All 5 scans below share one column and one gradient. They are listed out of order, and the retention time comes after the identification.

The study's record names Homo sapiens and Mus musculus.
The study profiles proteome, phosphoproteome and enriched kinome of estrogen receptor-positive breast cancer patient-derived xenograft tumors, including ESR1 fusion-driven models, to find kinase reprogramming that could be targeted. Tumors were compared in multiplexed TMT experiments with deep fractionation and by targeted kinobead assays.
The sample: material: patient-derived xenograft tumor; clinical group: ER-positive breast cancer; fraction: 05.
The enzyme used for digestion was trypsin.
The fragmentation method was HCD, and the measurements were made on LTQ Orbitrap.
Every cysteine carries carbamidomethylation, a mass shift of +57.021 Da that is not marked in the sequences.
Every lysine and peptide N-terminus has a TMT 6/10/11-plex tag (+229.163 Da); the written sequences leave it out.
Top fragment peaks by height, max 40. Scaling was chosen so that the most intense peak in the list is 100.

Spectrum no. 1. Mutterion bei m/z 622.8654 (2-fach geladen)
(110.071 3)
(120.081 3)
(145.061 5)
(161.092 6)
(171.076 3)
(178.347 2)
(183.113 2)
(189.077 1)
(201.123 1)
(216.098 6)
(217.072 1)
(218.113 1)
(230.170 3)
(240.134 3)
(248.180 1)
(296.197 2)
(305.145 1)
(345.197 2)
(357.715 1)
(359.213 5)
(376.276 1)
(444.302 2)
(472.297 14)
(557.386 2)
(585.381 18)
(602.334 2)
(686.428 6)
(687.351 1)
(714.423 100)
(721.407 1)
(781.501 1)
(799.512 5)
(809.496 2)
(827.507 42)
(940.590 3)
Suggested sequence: ELIEIISGAA (firm, 99%)
Labelled peaks: 161.092: y(2); 218.113: y(3); 305.145: y(4); 359.213: b(1); 472.297: b(2); 585.381: b(3); 714.423: b(4); 827.507: b(5); 940.590: b(6); 809.496: b(5)-H2O; 444.302: a(2); 557.386: a(3); 686.428: a(4); 799.512: a(5); 145.061: internal SG; 183.113: internal IS-H2O; 201.123: internal IS; 216.098: internal SGA; 230.170: intact tag
Elution time: 99.0 minutes

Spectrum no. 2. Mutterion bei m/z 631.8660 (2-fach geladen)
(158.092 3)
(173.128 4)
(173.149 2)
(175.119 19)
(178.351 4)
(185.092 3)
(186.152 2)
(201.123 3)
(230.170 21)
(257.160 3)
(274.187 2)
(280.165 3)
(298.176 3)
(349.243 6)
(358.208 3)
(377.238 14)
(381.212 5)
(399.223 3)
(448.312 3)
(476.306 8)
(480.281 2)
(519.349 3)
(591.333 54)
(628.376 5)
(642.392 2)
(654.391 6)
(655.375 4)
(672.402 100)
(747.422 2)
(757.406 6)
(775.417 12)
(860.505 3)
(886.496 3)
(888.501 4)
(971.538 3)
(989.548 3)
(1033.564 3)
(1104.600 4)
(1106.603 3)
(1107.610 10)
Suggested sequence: FVDPSLTVR (firm, 99%)
Labelled peaks: 175.119: y(1); 274.187: y(2); 672.402: y(6); 886.496: y(8); 377.238: b(1); 476.306: b(2); 591.333: b(3); 775.417: b(5); 888.501: b(6); 989.548: b(7); 158.092: y(1)-NH3; 257.160: y(2)-NH3; 358.208: y(3)-NH3; 654.391: y(6)-H2O; 655.375: y(6)-NH3; 757.406: b(5)-H2O; 971.538: b(7)-H2O; 349.243: a(1); 448.312: a(2); 747.422: a(5); 860.505: a(6); 173.128: internal SL-CO; 185.092: internal PS; 201.123: internal SL; 280.165: internal PSL-H2O; 298.176: internal PSL; 399.223: internal PSLT; 230.170: intact tag
Elution time: 61.9 minutes

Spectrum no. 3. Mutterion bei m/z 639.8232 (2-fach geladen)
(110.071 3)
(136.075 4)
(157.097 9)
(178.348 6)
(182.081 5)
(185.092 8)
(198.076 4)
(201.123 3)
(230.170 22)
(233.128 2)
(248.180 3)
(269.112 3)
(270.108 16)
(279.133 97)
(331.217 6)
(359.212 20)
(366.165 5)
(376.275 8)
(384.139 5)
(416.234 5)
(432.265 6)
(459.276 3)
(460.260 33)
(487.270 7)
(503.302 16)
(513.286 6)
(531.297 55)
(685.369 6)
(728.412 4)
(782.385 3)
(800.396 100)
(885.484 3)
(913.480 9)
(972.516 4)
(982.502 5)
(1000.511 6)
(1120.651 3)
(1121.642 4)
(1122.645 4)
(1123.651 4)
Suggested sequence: ETAPGDISPY (firm, 99%)
Labelled peaks: 182.081: y(1); 279.133: y(2); 366.165: y(3); 359.212: b(1); 460.260: b(2); 531.297: b(3); 685.369: b(5); 800.396: b(6); 913.480: b(7); 1000.511: b(8); 513.286: b(3)-H2O; 782.385: b(6)-H2O; 982.502: b(8)-H2O; 331.217: a(1); 432.265: a(2); 503.302: a(3); 885.484: a(7); 972.516: a(8); 157.097: internal SP-CO; 185.092: internal SP; 201.123: internal IS; 270.108: internal PGD; 136.075: Imm-Y; 230.170: intact tag
Elution time: 51.4 minutes

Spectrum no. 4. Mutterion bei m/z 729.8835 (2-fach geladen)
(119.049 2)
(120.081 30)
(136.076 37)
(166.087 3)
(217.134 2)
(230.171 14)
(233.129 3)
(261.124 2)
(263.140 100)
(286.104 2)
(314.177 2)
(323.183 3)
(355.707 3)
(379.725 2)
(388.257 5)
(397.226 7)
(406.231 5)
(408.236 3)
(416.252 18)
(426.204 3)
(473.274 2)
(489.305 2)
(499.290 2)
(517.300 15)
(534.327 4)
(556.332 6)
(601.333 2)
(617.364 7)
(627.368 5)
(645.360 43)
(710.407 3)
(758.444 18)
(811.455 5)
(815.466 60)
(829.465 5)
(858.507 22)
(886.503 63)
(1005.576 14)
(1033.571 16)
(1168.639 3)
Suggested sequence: WTQLGAFYPF (firm, 99%)
Labelled peaks: 166.087: y(1); 263.140: y(2); 426.204: y(3); 416.252: b(1); 517.300: b(2); 645.360: b(3); 758.444: b(4); 815.466: b(5); 886.503: b(6); 1033.571: b(7); 499.290: b(2)-H2O; 388.257: a(1); 489.305: a(2); 617.364: a(3); 858.507: a(6); 1005.576: a(7); 233.129: internal YP-CO; 261.124: internal YP; 120.081: Imm-F; 136.076: Imm-Y; 230.171: intact tag
Elution time: 101.7 minutes

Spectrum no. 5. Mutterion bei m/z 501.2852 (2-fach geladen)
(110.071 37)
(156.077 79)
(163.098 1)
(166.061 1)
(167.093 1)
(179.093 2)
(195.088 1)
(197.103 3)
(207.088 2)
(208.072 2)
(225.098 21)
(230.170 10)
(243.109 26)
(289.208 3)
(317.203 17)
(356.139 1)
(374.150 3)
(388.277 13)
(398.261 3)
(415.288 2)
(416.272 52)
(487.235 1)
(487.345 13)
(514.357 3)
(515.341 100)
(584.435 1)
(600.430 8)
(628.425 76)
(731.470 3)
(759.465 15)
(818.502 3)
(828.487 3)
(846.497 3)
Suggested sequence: SVVLMSH (firm, 99%)
Labelled peaks: 156.077: y(1); 243.109: y(2); 374.150: y(3); 487.235: y(4); 317.203: b(1); 416.272: b(2); 515.341: b(3); 628.425: b(4); 759.465: b(5); 846.497: b(6); 225.098: y(2)-H2O; 356.139: y(3)-H2O; 398.261: b(2)-H2O; 828.487: b(6)-H2O; 289.208: a(1); 388.277: a(2); 487.345: a(3); 600.430: a(4); 731.470: a(5); 818.502: a(6); 110.071: Imm-H; 230.170: intact tag
Elution time: 43.8 minutes